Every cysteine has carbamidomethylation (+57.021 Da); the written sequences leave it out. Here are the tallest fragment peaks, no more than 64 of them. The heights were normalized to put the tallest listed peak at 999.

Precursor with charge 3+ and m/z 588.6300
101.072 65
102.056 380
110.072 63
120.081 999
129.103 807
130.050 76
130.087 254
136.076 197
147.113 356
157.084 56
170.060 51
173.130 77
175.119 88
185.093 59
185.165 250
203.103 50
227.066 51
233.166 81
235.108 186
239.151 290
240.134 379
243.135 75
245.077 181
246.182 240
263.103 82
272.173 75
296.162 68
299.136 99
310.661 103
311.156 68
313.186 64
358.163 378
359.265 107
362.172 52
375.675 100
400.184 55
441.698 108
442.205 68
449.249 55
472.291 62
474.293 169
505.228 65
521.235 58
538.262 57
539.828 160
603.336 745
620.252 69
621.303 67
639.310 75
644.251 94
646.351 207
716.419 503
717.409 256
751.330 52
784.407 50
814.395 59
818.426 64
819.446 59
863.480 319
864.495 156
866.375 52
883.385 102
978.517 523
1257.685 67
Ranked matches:
#1 QKPSN[+0.9840]TEDFIEDIVK: toss-up
#2 Q[+0.9840]KPSNTEDFIEDIVK: long shot
#3 QKPSNTEDFIEDIVK at M+1: long shot
Taxon: Homo sapiens
Precursor neutral mass: 1762.868 Da
Fragment annotation for the first candidate:
mz,ion
120.081,imm F
129.103,y1-H2O
603.336,y5
978.517,y8
716.419,y6
102.056,imm E
240.134,b2-NH3
358.163,int IED
147.113,y1
863.480,y7
239.151,b2-H2O
130.087,y1-NH3
246.182,y2
235.108,int DF-CO
245.077,int ED
474.293,y4
359.265,y3
883.385,b8-H2O
263.103,int DF
243.135,int IE
639.310,b6-H2O
505.228,int EDFI
101.072,a1
313.186,int KPS
185.093,int PS
538.262,b5-H2O
227.066,int ED-H2O

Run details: The biological material was derived from Homo sapiens. The study maps proteome changes in primary human peripheral blood mononuclear cells after inflammatory stimulation and after additional treatment with the anti-inflammatory drug dexamethasone. This dataset holds only the cytoplasmic protein fractions of stimulated, dexamethasone-treated cells from three donors, each measured in several runs. Recorded for this sample: material: peripheral blood mononuclear cells; treatment: inflammatory stimulation plus dexamethasone; extract: cytoplasmic proteins. Peptides were generated by digestion with trypsin. The peptide ions were fragmented by HCD.